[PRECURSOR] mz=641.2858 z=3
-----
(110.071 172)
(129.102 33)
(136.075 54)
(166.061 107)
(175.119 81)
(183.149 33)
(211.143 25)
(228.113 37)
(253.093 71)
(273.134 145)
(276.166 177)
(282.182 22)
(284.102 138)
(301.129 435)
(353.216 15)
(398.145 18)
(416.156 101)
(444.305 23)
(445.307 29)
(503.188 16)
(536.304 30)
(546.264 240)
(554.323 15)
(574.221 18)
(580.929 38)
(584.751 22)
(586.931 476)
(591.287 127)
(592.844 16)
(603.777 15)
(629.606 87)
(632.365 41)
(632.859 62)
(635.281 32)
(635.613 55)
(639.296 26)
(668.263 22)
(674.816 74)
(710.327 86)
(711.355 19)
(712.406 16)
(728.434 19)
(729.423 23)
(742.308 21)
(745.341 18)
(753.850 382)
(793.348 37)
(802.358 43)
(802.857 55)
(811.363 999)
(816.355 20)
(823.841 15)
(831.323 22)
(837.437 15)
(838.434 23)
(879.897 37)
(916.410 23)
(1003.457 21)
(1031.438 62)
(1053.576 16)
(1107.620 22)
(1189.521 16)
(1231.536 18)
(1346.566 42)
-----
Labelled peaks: 110.071 (imm H); 136.075 (imm Y); 175.119 (y1); 253.093 (HD internal); 273.134 (a2); 276.166 (y2); 301.129 (b2); 398.145 (b3-H2O); 416.156 (b3); 503.188 (b4); 546.264 (y9++); 574.221 (b5); 586.931 (y16+++); 591.287 (y4); 603.777 (y10++); 635.281 (precursor-H2O+++); 635.613 (precursor-NH3+++); 639.296 (y11++); 674.816 (y12++); 710.327 (y13++); 745.341 (y14-NH3++); 753.850 (y14++); 793.348 (y6); 802.358 (y15-H2O++); 802.857 (y15-NH3++); 811.363 (y15++); 823.841 (b15++); 831.323 (b8); 879.897 (y16++); 1003.457 (y8-NH3); 1189.521 (y10-NH3)
Leading candidate: YHDSAAADAARSDWETR
Confidence: 99%
Alternatives: none found
PTMs: none
Mass error: +0.3 ppm
Bond coverage: 12 of 16
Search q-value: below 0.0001
Observed mass: 1920.836 Da
Order taken from the database: A9-R11, S12-D13, W14-E15

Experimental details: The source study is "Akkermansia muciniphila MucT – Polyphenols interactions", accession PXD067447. The sample under study is from Akkermansia muciniphila ATCC BAA-835. Sample conditions: strain: MucT (ATCC BAA-835); material: cells; medium: basal medium; treatment: vehicle control; time: 21 h. Protease for the digest: trypsin. Fragmentation was carried out by HCD, with Orbitrap Exploris 480 as the instrument.